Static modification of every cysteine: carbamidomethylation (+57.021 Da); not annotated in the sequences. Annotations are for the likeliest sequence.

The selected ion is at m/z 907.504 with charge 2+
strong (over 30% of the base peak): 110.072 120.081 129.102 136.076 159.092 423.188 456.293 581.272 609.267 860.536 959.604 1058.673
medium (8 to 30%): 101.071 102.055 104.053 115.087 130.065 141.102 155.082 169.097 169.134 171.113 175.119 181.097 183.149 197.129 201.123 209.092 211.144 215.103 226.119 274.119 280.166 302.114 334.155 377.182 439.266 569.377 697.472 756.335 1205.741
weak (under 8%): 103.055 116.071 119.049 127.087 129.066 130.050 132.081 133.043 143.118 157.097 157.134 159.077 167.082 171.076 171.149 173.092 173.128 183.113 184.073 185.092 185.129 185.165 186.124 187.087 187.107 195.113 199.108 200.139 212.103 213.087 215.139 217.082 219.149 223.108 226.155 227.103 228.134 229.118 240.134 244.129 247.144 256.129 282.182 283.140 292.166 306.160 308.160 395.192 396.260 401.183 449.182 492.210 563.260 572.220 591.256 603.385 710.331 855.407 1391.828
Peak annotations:
423.188	b4
609.267	b5
159.092	imm W
120.081	imm F
959.604	y8
860.536	y7
456.293	y4
136.076	imm Y
1058.673	y9
581.272	a5
1205.741	y10
697.472	y6
569.377	y5
215.103	int(VD)
175.119	y1
280.166	a3
302.114	int(DW)
756.335	b6
169.097	int(PA)
209.092	b2
101.071	imm Q
439.266	y4-NH3
274.119	int(DW-CO)
181.097	a2
183.149	int(LP-CO)
141.102	int(PA-CO)
169.134	int(PV-CO)
334.155	int(WF)
197.129	int(PV)
211.144	int(LP)
292.166	int(YK)
247.144	int(FV)
282.182	int(LPA)
219.149	int(FV-CO)
187.107	int(VD-CO)
185.129	int(AL)
306.160	int(WF-CO)
449.182	int(DWF)
591.256	b5-H2O
308.160	b3
401.183	int(VDW)
157.134	int(AL-CO)
395.192	a4
1391.828	y11
855.407	b7
Suggested sequence: [Gln->pyro-Glu]-QPVDWFVVYKLPALR (99%)
Modifications: cyclisation to pyroglutamate on the N-terminus; Calculated mass: 1812.9927 Da; Bonds covered: 11 of 14; Order taken from the database: Q1-P2, P12-L14

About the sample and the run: The sample material stems from Homo sapiens. Sample details: strain: EBV-transformed B-lymphoblastoid cell line; material: cells; medium: RPMI with 10% fetal calf serum; extract: HLA-DQ bound peptides, anti-DQ affinity purification and acid elution; method: nano-LC C18, Q Exactive data-dependent acquisition, positive mode. The fragments were produced by HCD.